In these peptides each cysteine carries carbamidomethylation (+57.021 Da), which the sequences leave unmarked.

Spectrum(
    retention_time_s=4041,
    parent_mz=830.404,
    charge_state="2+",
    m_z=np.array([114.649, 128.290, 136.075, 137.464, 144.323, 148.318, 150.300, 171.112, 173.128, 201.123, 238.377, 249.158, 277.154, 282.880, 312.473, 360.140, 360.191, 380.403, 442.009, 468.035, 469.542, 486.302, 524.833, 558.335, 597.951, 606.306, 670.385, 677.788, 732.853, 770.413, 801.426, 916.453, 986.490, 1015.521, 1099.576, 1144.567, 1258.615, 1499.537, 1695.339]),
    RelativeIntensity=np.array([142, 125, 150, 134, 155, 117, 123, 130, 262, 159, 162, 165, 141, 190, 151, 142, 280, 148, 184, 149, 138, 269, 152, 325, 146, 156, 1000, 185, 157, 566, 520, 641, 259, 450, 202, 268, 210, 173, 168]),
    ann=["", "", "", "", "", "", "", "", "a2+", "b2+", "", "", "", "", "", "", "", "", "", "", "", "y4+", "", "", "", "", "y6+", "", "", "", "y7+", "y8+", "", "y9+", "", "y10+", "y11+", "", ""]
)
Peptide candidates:
#1 SISNNEVDMPSPITR (99%)
Mods: none
Molecular formula: C68H114N20O26S
Theoretical neutral mass: 1658.7934 Da
Intensity explained: 41%
Backbone bonds with an ion: 8 of 14
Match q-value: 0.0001
Protein's organism: Sparus aurata
Measured neutral mass: 1658.793 Da
Further peaks fit a co-eluting peptide: LYTLALTDPDAPSRK, 2+, precursor 830.95. Ions: 277.15 b2+; 558.34 y5+; 770.41 y7+; 986.49 y9+; 1099.58 y10+

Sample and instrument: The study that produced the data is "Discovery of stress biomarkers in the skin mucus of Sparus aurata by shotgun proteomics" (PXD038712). Species: Sparus aurata. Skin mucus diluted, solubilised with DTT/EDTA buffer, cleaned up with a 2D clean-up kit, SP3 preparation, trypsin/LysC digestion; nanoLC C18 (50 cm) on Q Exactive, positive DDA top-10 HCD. Experimental condition: material: skin mucus; treatment: hypoxia. The protein sample was treated with trypsin for digestion. Spectra from Q Exactive.